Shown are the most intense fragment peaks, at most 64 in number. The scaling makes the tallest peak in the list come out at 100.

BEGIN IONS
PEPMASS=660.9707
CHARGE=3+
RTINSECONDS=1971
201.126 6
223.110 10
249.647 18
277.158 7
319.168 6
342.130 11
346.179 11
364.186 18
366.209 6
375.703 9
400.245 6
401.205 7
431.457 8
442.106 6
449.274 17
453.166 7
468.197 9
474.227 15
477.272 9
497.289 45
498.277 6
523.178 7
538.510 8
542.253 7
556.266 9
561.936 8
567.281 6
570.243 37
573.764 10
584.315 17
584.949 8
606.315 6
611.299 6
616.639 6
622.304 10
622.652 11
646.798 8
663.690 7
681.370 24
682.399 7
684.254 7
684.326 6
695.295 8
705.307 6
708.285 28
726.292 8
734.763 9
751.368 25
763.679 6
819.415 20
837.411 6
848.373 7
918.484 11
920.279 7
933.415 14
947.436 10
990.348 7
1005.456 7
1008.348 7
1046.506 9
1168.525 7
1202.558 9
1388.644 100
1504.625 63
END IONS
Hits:
* ISYIPDEEVSS[Phospho]PSPPQR (prob. 0.95)
PTMs: phosphorylation on S11
Theoretical neutral mass: 1979.8878 Da
Explained intensity: 40%
Organism: Homo sapiens
Observed mass: 1979.890 Da
Residues the ladder does not order: I1-S2, P5-E8, P14-R17
Annotation: b2 (201.13), PDE internal (342.13), b3-H2O (346.18), b3 (364.19), y7-H3PO4++ (375.70), a4 (449.27), y8++ (468.20), b4 (477.27), y4 (497.29), y5-NH3 (567.28), PDEEV internal (570.24), y5 (584.32), y6 (681.37), y12-H2O++ (695.30), y8-H3PO4 (837.41), y7 (848.37), b8 (947.44), b9 (1046.51), b11-H3PO4 (1202.56), y13 (1504.63)

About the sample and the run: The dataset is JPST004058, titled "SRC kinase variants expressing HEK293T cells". The sample was obtained from Homo sapiens. Experimental condition: strain: HEK293T; material: cell lysate; extract: TiO2 phosphopeptide enrichment. The proteins were cleaved with trypsin.